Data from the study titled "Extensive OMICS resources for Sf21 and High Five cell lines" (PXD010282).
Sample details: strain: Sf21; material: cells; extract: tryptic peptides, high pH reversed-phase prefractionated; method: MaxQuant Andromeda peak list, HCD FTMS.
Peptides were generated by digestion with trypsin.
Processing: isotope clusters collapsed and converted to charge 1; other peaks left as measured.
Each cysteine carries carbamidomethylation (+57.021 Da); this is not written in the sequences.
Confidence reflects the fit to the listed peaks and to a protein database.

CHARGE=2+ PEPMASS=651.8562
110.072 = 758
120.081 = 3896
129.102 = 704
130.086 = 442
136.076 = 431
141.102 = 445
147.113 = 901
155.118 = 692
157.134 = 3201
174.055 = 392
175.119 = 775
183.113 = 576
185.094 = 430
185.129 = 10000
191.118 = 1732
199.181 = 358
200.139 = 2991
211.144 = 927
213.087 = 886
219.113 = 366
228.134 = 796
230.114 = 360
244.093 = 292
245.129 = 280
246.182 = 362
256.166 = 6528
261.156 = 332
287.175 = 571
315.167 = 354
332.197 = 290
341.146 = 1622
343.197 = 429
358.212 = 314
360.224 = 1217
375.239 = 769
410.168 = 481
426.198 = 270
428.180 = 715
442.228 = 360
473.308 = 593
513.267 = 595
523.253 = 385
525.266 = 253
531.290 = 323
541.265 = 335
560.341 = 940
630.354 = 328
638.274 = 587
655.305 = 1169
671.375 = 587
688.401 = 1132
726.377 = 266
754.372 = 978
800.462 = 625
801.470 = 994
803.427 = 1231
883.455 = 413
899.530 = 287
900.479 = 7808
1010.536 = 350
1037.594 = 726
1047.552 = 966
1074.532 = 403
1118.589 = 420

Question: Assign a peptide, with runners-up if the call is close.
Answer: LAAFPDQSLNVK (99%)

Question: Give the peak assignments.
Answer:
y1 +K	147.113
y2 +V	246.182
y3 +N	360.224
y4 +L	473.308
y5 +S	560.341
y6 +Q	688.401
y7 +D	803.427
y8 +P	900.479
y9 +F	1047.552
y10 +A	1118.589
b2 +LA	185.129
b3 +A	256.166
y1-H2O	129.102
y1-NH3	130.086
y3-NH3	343.197
y6-NH3	671.375
y8-NH3	883.455
y8-NH3++	442.228
a2	157.134
int PD-CO	185.094
int AF-CO	191.118
int LN-CO	200.139
int PD	213.087
int AF	219.113
int LN	228.134
int DQ	244.093
int FP	245.129
int SLN	315.167
int PDQ	341.146
int PDQS	428.180
int PDQSL	541.265
int PDQSLN	655.305
imm. F	120.081